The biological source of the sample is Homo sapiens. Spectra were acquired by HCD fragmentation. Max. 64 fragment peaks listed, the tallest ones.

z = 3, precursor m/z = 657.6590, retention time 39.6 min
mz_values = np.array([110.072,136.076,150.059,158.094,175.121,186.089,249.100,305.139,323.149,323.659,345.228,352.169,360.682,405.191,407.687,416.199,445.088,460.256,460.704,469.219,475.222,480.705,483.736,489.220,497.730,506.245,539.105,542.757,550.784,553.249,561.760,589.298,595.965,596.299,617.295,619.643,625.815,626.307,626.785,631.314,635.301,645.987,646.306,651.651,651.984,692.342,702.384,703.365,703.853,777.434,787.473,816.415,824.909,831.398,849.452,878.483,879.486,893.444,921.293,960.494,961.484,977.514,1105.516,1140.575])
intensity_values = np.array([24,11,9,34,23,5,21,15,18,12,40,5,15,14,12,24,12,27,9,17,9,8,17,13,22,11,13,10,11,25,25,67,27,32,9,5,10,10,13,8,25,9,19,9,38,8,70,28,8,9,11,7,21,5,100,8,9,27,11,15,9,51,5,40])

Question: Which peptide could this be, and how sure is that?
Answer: NAHKDHQYQFLEDAVR, probability 99%

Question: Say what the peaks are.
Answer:
  175.121 y1
  345.228 y3
  460.256 y4
  589.298 y5
  702.384 y6
  849.452 y7
  977.514 y8
  1140.575 y9
  824.909 y13^2
  893.444 y14^2
  595.965 y14^3
  619.643 y15^3
  186.089 b2
  323.149 b3
  352.169 b6^2
  831.398 b7
  416.199 b7^2
  497.730 b8^2
  561.760 b9^2
  635.301 b10^2
  960.494 y8-NH3
  625.815 y10-H2O^2
  626.307 y10-NH3^2
  305.139 b3-H2O
  407.687 b7-NH3^2
  489.220 b8-NH3^2
  553.249 b9-NH3^2
  626.785 b10-NH3^2
  158.094 a2
  651.651 p-H2O^3
  651.984 p-NH3^3
  110.072 imm(H)
  136.076 imm(Y)
  596.299 y14^3 isotope